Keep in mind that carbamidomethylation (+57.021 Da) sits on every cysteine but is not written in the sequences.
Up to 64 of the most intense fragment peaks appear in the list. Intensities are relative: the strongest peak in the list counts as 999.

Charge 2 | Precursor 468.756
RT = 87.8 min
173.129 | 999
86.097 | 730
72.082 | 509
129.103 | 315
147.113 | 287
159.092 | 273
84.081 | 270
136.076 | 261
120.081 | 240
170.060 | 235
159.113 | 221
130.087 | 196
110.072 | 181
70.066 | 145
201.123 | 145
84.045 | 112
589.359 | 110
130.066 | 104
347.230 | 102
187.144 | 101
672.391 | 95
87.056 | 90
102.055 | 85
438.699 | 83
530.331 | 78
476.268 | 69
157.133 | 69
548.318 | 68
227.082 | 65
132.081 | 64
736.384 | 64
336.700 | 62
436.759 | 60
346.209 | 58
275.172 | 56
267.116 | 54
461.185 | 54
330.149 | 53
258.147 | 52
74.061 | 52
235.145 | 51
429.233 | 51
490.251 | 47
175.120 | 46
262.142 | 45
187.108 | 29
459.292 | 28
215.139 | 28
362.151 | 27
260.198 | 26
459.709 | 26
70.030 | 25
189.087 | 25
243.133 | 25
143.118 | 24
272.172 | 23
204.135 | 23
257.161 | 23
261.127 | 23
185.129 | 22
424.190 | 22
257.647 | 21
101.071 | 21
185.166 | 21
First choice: SLM(+15.99)LESLK (confidence 99%)
Modified residues: oxidation on M3
Monoisotopic mass: 935.4998 Da
Matched intensity: 49%
From protein: Putative phosphate permease HP_1491 (HP_1491, O26024)
Measured neutral mass: 935.497 Da
Order not shown by the fragments: S1-L2
Ions assigned:
* 173.129 = a2
* 86.097 = Imm-L/I
* 129.103 = y1-H2O
* 147.113 = y1
* 84.081 = Imm-K-NH3
* 130.087 = y1-NH3
* 201.123 = b2
* 84.045 = Imm-E-H2O
* 589.359 = y5
* 347.230 = y3
* 672.391 = y6-CH4SO
* 102.055 = Imm-E
* 476.268 = y4
* 736.384 = y6
* 436.759 = precursor-CH4SO++
* 330.149 = b3-H2O
* 260.198 = y2

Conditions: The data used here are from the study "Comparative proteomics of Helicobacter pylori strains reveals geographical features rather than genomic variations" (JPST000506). enzyme=trypsin.